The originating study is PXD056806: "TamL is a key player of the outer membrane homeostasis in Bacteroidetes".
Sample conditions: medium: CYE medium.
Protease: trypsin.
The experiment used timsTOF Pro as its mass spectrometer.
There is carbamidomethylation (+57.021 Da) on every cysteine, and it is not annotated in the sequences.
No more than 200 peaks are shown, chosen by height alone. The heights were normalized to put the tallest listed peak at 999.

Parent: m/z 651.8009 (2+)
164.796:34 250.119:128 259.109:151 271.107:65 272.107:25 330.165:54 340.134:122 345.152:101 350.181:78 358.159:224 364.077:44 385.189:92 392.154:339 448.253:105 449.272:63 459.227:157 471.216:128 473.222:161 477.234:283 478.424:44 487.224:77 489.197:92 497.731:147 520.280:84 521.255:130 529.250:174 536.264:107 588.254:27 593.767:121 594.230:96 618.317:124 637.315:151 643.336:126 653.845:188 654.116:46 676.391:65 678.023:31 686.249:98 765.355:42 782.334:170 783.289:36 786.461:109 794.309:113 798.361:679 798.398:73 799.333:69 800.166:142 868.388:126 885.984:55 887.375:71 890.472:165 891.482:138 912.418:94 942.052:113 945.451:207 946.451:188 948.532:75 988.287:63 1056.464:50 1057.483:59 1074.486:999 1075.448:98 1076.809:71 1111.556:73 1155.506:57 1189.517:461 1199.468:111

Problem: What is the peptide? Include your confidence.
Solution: IDQ(+0.98)FYDMIEK (confidence 0.95)

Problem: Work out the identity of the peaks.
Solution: y8 = 1074.486, y6 = 798.361, y9 = 1189.517, b3 = 358.159, y7 = 945.451, y7 isotope = 946.451, y7(2+) = 473.222, int(DMIE) = 489.197, y4 = 520.280, b4-H2O = 487.224, a3 = 330.165, y8-H2O = 1056.464

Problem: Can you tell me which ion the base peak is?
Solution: Peak m/z 1074.486 -> y8: the last 8 residues (QFYDMIEK), charge 1+.

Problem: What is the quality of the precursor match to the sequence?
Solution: Compared with the calculated m/z (651.7998), the error amounts to +1.8 ppm.

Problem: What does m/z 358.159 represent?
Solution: What appears at m/z 358.159 is b3, namely the first 3 residues (IDQ), charge 1+.

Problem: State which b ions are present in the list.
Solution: b3.